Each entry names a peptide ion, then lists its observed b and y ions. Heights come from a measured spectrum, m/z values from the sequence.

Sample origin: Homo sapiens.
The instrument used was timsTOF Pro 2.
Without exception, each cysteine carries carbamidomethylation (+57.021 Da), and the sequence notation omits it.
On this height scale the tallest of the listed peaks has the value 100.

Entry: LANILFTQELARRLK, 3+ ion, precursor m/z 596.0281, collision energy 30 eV
299.171 43 b3+
412.255 36 b4+
443.285 52 y7++
507.314 23 y8++
557.838 52 y9++
631.372 71 y10++
687.914 100 y11++
744.456 34 y12++
801.478 31 y13++
836.996 39 y14++

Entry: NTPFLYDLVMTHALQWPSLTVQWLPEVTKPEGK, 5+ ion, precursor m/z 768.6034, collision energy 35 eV
313.151 61 b3+
430.230 70 y4+
492.772 100 y9++
549.314 50 y10++
558.325 42 y5+
573.303 59 b5+
642.353 77 y11++
706.383 43 y12++
755.917 43 y13++
758.441 42 y7+
806.441 83 y14++
851.393 22 b7+
862.983 37 y15++
872.940 6 b15++
906.499 56 y16++
955.025 45 y17++
965.980 53 b16++
984.536 53 y9+
1097.620 38 y10+
1283.699 49 y11+
1411.758 6 y12+

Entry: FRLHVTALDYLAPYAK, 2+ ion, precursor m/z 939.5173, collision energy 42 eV
478.266 49 y4+
549.303 36 y5+
554.320 50 b4+
662.387 68 y6+
825.451 77 y7+
825.473 100 b7+
938.557 51 b8+
940.477 52 y8+
1053.584 77 b9+
1324.715 87 y12+
1329.731 22 b11+
1400.769 17 b12+

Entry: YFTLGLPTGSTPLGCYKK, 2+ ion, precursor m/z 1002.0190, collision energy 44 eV
412.187 64 b3+
582.292 46 b5+
655.323 45 y5+
695.376 47 b6+
865.460 49 y7+
1110.561 33 y10+
1211.609 44 y11+
1308.662 100 y12+
1478.767 49 y14+

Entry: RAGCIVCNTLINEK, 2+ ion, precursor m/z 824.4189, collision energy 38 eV
390.198 72 y3+
445.198 52 b4+
717.414 100 y6+
931.424 15 b8+
991.488 57 y8+
1032.471 40 b9+
1145.555 87 b10+
1258.640 19 b11+
1372.682 80 b12+

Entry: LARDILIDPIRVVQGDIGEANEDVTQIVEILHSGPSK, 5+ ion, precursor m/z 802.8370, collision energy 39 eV
306.659 66 y6++
341.230 56 b3+
388.219 57 y4+
398.258 59 b7++
455.771 50 b8++
456.257 51 b4+
475.251 57 y5+
484.264 92 y9++
533.798 68 y10++
560.840 47 b10++
569.341 41 b5+
590.340 52 y11++
612.310 63 y6+
638.890 36 b11++
654.370 80 y12++
682.425 15 b6+
688.425 82 b12++
704.893 46 y13++
725.394 90 y7+
737.959 32 b13++
754.428 88 y14++
795.509 40 b7+
801.988 57 b14++
811.941 79 y15++
830.499 63 b15++
838.478 47 y8+
876.462 62 y16++
888.012 100 b16++
910.536 35 b8+
933.484 57 y17++
944.554 38 b17++
967.521 67 y9+
969.002 64 y18++
973.065 56 b18++
1033.524 6 y19++
1037.586 69 b19++
1062.034 32 y20++
1066.589 31 y10+
1073.105 70 b20++
1118.576 48 y21++
1130.126 61 b21++
1179.673 16 y11+
1307.732 37 y12+
1408.779 13 y13+
1507.848 37 y14+

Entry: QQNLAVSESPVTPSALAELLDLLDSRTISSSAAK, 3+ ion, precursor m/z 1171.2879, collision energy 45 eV
555.289 87 b5+
654.357 78 b6+
870.432 10 b8+
957.464 53 b9+
1153.585 100 b11+
1321.716 51 y26++
1429.753 100 y28++
1479.287 65 y29++

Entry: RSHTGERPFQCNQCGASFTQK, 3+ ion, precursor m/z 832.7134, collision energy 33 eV
376.219 59 y3+
381.199 90 b3+
681.357 90 y6+
735.836 100 b12++
987.426 64 b17++
1170.516 72 y20++
1175.514 71 b20++

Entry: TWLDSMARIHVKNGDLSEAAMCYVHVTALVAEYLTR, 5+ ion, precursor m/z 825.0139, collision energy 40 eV
376.701 38 y6++
401.218 41 b3+
516.245 21 b4+
552.314 62 y4+
603.277 49 b5+
618.353 32 y11++
681.357 100 y5+
734.318 18 b6+
752.394 81 y6+
817.949 44 y14++
851.462 42 y7+
919.473 35 b16++
1027.510 23 b18++
1035.583 46 y9+
1244.083 21 b22++
1285.125 9 y23++
1342.146 32 y24++
1372.758 21 y12+
1543.736 18 b27++
1552.805 32 b13+